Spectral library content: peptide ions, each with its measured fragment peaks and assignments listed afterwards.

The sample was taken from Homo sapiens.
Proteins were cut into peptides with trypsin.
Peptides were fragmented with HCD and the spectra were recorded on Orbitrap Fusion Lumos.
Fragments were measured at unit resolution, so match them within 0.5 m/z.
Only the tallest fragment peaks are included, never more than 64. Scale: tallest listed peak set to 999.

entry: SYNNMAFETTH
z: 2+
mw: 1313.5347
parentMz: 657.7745
mz: [129.00, 131.13, 135.98, 143.02, 149.01, 155.98, 159.06, 171.00, 185.08, 186.11, 186.98, 200.06, 205.07, 212.05, 213.18, 223.03, 223.98, 229.06, 251.09, 257.09, 279.21, 297.06, 317.12, 358.13, 364.21, 365.10, 431.21, 434.14, 448.19, 462.04, 469.23, 479.10, 487.23, 498.08, 543.28, 557.47, 558.37, 593.19, 610.27, 612.04, 614.17, 627.17, 634.22, 635.13, 639.36, 640.25, 648.46, 649.25, 705.28, 706.29, 727.28, 728.31, 763.22, 820.46, 836.21, 837.21, 855.42, 933.27, 950.22, 951.37, 1047.26, 1064.25, 1065.27, 1087.42]
rel: [250, 330, 129, 145, 197, 272, 129, 132, 199, 111, 222, 109, 113, 108, 124, 999, 117, 284, 259, 233, 145, 111, 119, 269, 167, 159, 210, 116, 124, 141, 125, 107, 303, 108, 293, 158, 118, 122, 123, 115, 129, 122, 405, 157, 181, 329, 350, 231, 644, 239, 221, 106, 145, 125, 244, 124, 148, 130, 209, 120, 120, 250, 175, 115]
assignment: [null, null, "imm(Y)", null, null, "y1+", null, null, null, null, null, null, null, null, null, "a2+", null, null, "b2+", "y2+", null, null, null, "y3+", null, "b3+", null, null, null, "b4-NH3+", null, "b4+", "y4+", null, null, null, null, "b5-NH3+", "b5+", null, "y10++", null, "y5+", "y5+ isotope", null, null, "p-H2O++", null, "y6+", "y6+ isotope", null, null, null, null, "y7+", "y7+ isotope", null, null, "y8+", "y8+ isotope", null, "y9+", "y9+ isotope", null]
How sure: confident